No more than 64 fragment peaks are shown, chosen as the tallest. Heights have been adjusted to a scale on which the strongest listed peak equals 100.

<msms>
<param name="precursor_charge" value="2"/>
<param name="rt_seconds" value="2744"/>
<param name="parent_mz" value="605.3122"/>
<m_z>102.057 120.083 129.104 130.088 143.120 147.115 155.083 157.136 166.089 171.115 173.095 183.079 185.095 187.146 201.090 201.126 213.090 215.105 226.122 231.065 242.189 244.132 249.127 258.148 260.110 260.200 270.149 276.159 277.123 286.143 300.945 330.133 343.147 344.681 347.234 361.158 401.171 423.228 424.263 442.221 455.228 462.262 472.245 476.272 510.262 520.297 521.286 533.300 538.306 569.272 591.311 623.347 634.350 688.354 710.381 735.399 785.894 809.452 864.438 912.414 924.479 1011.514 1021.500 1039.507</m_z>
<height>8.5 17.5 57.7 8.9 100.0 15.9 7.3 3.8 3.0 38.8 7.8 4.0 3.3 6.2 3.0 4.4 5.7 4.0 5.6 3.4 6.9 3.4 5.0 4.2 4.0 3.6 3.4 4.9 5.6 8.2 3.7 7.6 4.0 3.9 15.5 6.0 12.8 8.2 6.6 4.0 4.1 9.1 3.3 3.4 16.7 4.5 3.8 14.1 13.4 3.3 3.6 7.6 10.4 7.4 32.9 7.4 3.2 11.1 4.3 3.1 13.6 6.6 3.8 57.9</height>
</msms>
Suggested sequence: AVDDVSLSFEK
Certainty: confident, 99%
Modified residues: none; Formula: C53H84N12O20; Calculated monoisotopic mass: 1208.5925 Da; Precursor mass error: +14.3 ppm; Backbone bonds with an ion: 9 of 10; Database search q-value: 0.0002; Residues the ladder does not order: A1-V2
Annotated peaks: immonium E = 102.057; immonium F = 120.083; y1-H2O = 129.104; y1-NH3 = 130.088; a2 = 143.120; y1 = 147.115; b2 = 171.115; internal SL = 201.126; internal VD = 215.105; internal DD = 231.065; internal FE-CO = 249.127; a3 = 258.148; y2 = 276.159; internal FE = 277.123; b3 = 286.143; internal VDD = 330.133; b4 = 401.171; y3 = 423.228; y4 = 510.262; y5 = 623.347; y6 = 710.381; y7 = 809.452; y8 = 924.479; y9-H2O = 1021.500; y9 = 1039.507

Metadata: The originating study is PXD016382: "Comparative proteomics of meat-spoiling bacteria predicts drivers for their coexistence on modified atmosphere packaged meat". Sample details: material: bacterial cells; medium: meat simulation medium; time: exponential growth phase. Cleaved with trypsin. The instrument in this experiment was Q Exactive HF-X; ions were fragmented by HCD.